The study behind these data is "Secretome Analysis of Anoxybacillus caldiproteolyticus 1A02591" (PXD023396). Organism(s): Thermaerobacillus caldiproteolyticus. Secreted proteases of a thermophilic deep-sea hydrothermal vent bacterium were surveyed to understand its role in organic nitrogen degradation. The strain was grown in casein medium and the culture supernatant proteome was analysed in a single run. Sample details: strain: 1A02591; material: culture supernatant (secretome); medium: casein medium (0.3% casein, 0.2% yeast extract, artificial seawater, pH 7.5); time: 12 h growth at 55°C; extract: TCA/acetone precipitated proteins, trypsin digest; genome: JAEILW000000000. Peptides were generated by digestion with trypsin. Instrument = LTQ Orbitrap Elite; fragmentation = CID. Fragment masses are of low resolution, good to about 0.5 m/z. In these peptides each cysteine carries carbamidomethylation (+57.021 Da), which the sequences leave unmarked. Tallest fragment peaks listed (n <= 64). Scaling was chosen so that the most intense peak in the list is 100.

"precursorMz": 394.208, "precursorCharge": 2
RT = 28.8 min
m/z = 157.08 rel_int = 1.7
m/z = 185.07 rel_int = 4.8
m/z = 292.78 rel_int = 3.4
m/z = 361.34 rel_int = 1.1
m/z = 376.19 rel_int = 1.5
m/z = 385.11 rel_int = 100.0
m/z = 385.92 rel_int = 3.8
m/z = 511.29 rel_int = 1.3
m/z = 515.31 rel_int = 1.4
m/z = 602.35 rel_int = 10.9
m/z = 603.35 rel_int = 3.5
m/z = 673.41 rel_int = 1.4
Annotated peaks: b5++ at 292.78, p-H2O++ at 385.11
Proposed peptides: {"EFGHLGK": "90%"}
Modifications: none | Elemental formula: C36H54N10O10 | Calculated mass: 786.4024 Da | Bonds covered: 1 of 6 | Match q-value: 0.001 | Order not shown by the fragments: E1-L5, G6-K7